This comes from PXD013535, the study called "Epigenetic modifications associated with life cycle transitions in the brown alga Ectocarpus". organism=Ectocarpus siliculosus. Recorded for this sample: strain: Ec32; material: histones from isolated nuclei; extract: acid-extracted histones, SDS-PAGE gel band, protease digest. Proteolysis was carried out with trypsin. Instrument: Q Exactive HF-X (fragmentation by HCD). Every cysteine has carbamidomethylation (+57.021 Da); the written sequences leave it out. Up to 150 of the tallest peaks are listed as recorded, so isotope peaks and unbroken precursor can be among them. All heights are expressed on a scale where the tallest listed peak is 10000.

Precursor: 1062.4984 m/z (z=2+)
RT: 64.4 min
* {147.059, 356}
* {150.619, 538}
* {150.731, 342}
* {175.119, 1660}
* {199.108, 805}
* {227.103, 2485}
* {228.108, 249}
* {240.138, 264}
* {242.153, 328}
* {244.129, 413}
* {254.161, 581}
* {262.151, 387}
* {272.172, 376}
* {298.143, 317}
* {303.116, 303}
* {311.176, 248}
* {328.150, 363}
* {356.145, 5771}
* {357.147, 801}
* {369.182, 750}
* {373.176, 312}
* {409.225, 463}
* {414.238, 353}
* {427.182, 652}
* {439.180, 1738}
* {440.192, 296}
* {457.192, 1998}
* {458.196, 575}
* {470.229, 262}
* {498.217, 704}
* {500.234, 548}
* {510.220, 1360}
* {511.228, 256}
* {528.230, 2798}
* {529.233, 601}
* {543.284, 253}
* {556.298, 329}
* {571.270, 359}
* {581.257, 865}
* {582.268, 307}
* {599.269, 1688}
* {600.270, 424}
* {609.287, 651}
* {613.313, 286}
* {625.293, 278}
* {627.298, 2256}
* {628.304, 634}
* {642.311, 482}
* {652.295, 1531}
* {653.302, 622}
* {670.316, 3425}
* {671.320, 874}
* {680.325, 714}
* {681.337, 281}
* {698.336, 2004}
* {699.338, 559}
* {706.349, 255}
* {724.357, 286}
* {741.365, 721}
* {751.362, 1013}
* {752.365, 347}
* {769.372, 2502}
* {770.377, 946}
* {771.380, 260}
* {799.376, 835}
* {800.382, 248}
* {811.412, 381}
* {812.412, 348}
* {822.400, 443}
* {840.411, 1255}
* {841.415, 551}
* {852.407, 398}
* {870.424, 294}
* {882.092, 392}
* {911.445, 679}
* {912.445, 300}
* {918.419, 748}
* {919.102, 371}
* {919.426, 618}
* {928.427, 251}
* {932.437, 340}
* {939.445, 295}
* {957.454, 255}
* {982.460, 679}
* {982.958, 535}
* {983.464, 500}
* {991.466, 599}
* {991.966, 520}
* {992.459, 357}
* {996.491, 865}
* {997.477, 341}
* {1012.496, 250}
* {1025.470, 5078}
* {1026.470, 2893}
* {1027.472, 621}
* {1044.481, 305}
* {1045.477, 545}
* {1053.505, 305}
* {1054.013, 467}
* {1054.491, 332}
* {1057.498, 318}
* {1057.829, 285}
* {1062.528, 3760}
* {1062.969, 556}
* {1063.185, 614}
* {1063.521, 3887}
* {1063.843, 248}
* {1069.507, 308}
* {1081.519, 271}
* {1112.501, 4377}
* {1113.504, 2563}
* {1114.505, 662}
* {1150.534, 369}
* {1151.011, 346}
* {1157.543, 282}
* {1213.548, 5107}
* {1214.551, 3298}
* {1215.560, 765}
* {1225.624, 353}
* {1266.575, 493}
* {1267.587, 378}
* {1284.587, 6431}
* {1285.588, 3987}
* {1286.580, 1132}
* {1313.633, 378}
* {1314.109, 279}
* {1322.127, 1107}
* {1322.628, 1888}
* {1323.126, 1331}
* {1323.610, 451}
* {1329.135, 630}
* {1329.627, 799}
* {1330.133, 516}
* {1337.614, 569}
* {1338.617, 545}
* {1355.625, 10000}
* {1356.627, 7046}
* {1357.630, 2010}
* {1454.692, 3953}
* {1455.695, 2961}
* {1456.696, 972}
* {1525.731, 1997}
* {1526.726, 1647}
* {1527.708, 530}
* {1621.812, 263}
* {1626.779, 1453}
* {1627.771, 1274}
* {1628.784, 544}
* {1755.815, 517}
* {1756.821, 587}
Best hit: AAPEETAVAATSPEEGGFFSR
Confidence in the match: almost certain, 99%
Other contenders: n/a
Modifications: none
Monoisotopic mass: 2122.9807 Da
Error: +0.7 ppm
Bonds covered: 17 of 20
From protein: Lipoxygenase (LOX1, D7G112)
Protein positions: 147-167
Species: Ectocarpus siliculosus
Residues the ladder does not order: E15-G16, G17-F18
Annotation:
175.119: y1
262.151: y2
409.225: y3
613.313: y5
799.376: y7
928.427: y8
1025.470: y9
1112.501: y10
1213.548: y11
1284.587: y12
1355.625: y13
1525.731: y15
1626.779: y16
1755.815: y17
991.466: y19++
240.138: b3
369.182: b4
498.217: b5
599.269: b6
670.316: b7
769.372: b8
840.411: b9
911.445: b10
1012.496: b11
1266.575: y12-H2O
1337.614: y13-H2O
982.460: y19-H2O++
581.257: b6-H2O
652.295: b7-H2O
751.362: b8-H2O
822.400: b9-H2O
1081.519: b12-H2O
470.229: a5
571.270: a6
642.311: a7
812.412: a9
1053.505: prec-H2O++
199.108: internal PE-CO
227.103: internal PE
244.129: internal AAT
298.143: internal APE
356.145: internal PEE
427.182: internal APEE
457.192: internal PEET
528.230: internal PEETA
627.298: internal PEETAV
228.108: internal PE M+1
357.147: internal PEE M+1
458.196: internal PEET M+1
529.233: internal PEETA M+1
600.270: b6 M+1
628.304: internal PEETAV M+1
653.302: b7-H2O M+1
671.320: b7 M+1
752.365: b8-H2O M+1
770.377: b8 M+1
771.380: b8 M+2
800.382: y7 M+1
841.415: b9 M+1
912.445: b10 M+1
982.958: y19-H2O++ M+1
983.464: y19-H2O++ M+2
991.966: y19++ M+1
992.459: y19++ M+2
1026.470: y9 M+1
1027.472: y9 M+2
1054.013: prec-H2O++ M+1
1113.504: y10 M+1
1114.505: y10 M+2
1214.551: y11 M+1
1215.560: y11 M+2
1267.587: y12-H2O M+1
1285.588: y12 M+1
1286.580: y12 M+2
1338.617: y13-H2O M+1
1356.627: y13 M+1
1357.630: y13 M+2
1526.726: y15 M+1
1627.771: y16 M+1
1628.784: y16 M+2
1756.821: y17 M+1